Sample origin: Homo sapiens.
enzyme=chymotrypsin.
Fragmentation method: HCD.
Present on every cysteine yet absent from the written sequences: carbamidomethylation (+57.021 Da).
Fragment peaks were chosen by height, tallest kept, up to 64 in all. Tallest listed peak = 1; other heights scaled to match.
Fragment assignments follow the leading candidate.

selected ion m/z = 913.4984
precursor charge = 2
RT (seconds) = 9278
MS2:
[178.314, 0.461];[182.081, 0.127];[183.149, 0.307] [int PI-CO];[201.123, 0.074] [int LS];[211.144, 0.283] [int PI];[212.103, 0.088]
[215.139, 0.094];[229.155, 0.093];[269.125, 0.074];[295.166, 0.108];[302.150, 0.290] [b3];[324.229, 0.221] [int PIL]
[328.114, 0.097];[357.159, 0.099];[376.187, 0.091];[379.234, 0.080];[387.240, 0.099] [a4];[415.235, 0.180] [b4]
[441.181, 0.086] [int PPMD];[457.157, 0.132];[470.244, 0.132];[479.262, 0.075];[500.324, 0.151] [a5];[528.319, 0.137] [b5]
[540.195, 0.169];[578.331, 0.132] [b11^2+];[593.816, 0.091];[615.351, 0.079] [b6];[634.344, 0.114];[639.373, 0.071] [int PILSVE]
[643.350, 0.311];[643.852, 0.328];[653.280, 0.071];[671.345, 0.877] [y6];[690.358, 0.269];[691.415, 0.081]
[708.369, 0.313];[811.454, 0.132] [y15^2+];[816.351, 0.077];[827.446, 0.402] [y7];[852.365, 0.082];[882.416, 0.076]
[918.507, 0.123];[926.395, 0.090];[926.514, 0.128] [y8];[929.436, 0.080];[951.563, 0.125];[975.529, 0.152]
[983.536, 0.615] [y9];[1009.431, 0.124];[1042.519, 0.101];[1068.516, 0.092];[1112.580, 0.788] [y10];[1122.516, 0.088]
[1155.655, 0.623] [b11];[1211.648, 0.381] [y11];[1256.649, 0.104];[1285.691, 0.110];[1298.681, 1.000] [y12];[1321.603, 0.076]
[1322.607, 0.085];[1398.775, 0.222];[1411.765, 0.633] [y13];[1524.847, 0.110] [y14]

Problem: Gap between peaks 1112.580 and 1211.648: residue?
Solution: Gap of 99.068 observed, consistent with residue mass 99.068 for valine (V).

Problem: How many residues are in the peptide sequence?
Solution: It has 17 residues.

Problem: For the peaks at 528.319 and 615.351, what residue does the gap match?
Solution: Difference 87.032, in line with serine (S) (residue mass 87.032).

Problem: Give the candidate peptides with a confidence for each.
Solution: GFPILSVEGVRPPMDVL (99%)

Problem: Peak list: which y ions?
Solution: y6, y7, y8, y9, y10, y11, y12, y13, y14 and y15.

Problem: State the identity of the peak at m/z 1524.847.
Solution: Identity of m/z 1524.847: y14 - the last 14 residues (ILSVEGVRPPMDVL), charge 1+.